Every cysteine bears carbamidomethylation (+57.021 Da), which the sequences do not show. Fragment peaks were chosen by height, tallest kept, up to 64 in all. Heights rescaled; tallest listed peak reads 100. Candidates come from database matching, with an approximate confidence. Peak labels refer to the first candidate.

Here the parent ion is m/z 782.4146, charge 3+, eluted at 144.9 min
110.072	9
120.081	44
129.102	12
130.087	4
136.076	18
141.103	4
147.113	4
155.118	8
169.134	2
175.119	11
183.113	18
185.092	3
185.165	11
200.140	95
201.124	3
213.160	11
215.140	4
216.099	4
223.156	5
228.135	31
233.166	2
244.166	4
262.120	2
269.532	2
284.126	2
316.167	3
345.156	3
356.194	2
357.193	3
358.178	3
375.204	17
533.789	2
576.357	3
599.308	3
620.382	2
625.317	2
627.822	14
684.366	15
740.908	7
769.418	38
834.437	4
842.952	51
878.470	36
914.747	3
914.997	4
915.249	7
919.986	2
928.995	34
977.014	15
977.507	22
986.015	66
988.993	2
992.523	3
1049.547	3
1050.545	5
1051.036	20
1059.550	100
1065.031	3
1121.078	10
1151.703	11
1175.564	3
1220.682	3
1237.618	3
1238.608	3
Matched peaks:
y1: 175.12
y10++: 533.79
y11++: 599.31
y12++: 627.82
y13++: 684.37
y14++: 740.91
y15++: 769.42
y16++: 842.95
y17++: 878.47
y18++: 929.00
y19++: 986.02
y20++: 1059.55
b2: 228.14
b3: 375.20
y9-NH3: 992.52
y10-NH3: 1049.55
y12-NH3: 1237.62
y16-NH3++: 834.44
y18-H2O++: 919.99
y19-H2O++: 977.01
y19-NH3++: 977.51
y20-H2O++: 1050.55
y20-NH3++: 1051.04
b3-H2O: 357.19
b3-NH3: 358.18
a2: 200.14
internal-NT: 216.10
internal-FN: 262.12
internal-GPE: 284.13
imm F: 120.08
Proposed peptides:
1. NLFNTAFGLLGMGPEGQPLGRR | 99%
Calculated mass: 2344.2110 Da
Precursor mass error: +4.7 ppm
Backbone bonds with an ion: 12 of 21
Protein: Major vault protein (MVP, Q14764)

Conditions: Origin (species): Homo sapiens. The sample: material: stimulated saliva; extract: LysC and trypsin digest; method: nano-LC C18 reversed phase, Q Exactive HF, top12 DDA HCD. Peptides were fragmented with HCD.